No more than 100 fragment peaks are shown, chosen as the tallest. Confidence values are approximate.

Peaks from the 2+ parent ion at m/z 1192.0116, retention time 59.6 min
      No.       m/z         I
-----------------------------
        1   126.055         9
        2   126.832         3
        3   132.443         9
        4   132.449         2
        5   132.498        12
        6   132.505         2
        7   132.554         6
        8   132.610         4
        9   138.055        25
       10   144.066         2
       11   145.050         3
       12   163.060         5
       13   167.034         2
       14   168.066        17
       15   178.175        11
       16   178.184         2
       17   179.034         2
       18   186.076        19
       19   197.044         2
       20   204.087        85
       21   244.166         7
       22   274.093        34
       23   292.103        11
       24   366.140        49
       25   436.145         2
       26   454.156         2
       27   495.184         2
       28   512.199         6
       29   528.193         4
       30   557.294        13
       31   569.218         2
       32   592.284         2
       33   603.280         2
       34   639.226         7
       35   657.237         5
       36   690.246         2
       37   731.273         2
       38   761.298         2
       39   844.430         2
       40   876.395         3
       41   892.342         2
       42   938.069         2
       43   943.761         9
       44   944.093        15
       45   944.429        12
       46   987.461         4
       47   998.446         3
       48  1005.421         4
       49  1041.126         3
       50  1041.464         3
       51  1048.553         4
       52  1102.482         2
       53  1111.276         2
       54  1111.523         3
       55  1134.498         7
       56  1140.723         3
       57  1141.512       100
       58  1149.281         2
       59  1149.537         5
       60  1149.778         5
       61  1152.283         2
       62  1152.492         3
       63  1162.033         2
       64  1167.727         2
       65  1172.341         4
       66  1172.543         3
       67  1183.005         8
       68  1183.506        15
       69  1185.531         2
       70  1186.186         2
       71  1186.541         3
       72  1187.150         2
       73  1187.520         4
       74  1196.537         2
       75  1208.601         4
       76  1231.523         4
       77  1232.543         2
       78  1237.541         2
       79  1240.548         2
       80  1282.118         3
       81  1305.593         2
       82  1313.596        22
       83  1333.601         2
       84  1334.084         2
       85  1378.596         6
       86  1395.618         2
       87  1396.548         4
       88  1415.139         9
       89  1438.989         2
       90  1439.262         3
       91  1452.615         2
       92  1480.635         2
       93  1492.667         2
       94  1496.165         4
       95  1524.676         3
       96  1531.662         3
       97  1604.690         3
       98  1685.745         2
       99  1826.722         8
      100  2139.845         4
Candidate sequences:
#1 DSAQ[Deamidated]KDDMIFEDC[Carbamidomethyl]GNVPSEPK 0.80
Fragment ions: 1183.506 [precursor-NH3(2+)], 557.294 [y5], 1183.005 [precursor-H2O(2+)], 1826.722 [b16], 244.166 [y2], 1134.498 [y20(2+)], 1378.596 [y12], 1005.421 [b9], 987.461 [y9], 1231.523 [y11], 2139.845 [b19], 1396.548 [b12], 1604.690 [y14-H2O], 1152.492 [b10], 761.298 [b7], 1102.482 [y10], 892.342 [b8]

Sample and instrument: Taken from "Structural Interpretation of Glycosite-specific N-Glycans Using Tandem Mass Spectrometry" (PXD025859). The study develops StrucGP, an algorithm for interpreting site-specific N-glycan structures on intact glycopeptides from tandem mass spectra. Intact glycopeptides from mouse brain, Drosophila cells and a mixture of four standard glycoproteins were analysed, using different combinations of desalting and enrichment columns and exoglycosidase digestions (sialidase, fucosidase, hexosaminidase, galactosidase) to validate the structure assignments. Sample details: organism: Mus musculus; material: brain; treatment: untreated; extract: MAX glycopeptide enrichment. Digested with trypsin. The instrument was Orbitrap Fusion Lumos, and the fragmentation method was HCD.